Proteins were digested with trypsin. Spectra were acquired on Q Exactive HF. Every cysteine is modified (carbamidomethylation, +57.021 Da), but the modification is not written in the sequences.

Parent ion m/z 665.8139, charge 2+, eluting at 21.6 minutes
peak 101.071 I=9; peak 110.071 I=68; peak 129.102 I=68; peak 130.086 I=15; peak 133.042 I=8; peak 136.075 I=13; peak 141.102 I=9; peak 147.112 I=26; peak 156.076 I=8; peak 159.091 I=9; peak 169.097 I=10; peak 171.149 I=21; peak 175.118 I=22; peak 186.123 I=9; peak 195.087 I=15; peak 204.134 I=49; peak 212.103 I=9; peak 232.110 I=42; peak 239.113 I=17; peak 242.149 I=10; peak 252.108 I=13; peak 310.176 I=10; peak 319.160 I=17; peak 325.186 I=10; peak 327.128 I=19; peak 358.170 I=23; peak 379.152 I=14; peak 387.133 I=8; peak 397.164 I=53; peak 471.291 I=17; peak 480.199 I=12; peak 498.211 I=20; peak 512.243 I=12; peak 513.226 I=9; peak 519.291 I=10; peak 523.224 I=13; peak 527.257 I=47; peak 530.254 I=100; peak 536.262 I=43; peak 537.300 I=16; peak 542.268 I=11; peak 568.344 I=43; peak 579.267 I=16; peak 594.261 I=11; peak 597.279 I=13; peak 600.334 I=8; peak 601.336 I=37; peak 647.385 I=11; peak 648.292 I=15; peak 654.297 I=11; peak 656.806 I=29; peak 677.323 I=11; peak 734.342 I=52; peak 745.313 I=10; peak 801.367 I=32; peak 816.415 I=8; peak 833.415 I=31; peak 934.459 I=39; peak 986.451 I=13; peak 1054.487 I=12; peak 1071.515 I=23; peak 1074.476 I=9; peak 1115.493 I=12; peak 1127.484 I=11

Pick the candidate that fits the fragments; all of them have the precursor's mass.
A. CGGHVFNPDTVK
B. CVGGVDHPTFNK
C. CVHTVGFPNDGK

C fits best. Ion matches (b and y): 1 for A, 3 for B and 16 for C.

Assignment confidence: 99%
Marked peaks:
ion	m/z
H immonium	110.071
y1-H2O	129.102
y1-NH3	130.086
a1	133.042
y1	147.112
y2-H2O	186.123
y2	204.134
internal PN	212.103
a2	232.110
internal HT	239.113
y3	319.160
internal PND	327.128
b3-H2O	379.152
b3	397.164
b4-H2O	480.199
b4	498.211
y5-H2O	512.243
y5-NH3	513.226
y10-H2O^2+	527.257
y5	530.254
y10^2+	536.262
b5-H2O	579.267
b5	597.279
b6	654.297
parent-H2O^2+	656.806
y6	677.323
y7	734.342
b7	801.367
y8	833.415
y9	934.459
y10-NH3	1054.487
y10	1071.515
b10	1127.484